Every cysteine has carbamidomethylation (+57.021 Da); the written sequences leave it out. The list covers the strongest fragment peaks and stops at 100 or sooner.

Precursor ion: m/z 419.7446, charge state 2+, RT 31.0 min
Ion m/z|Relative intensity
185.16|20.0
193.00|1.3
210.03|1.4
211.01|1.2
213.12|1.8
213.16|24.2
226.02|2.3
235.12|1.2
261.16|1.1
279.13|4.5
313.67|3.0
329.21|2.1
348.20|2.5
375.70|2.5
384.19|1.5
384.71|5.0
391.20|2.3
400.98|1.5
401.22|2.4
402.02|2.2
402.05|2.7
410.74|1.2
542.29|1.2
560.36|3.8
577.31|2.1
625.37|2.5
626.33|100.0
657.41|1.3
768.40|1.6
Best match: VLPHIPY
Confidence: uncertain, 60%
Observed mass: 837.475 Da
Peak identities: 185.16 a2 | 213.16 b2 | 235.12 internal PH | 279.13 y2 | 313.67 y5++ | 329.21 b6++ | 348.20 internal LPH | 410.74 precursor-H2O++ | 560.36 b5 | 626.33 y5 | 657.41 b6

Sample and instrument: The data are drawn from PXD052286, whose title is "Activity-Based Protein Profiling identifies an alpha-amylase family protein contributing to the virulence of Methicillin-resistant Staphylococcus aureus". Species: Staphylococcus aureus. Sample conditions: strain: USA300 JE2; material: cells; medium: tryptic soy agar with 100 mM MgCl2; time: 24 h growth; extract: streptavidin enrichment of probe-labelled proteins. Cleavage enzyme: trypsin. The fragmentation method was CID, and the measurements were made on LTQ Orbitrap.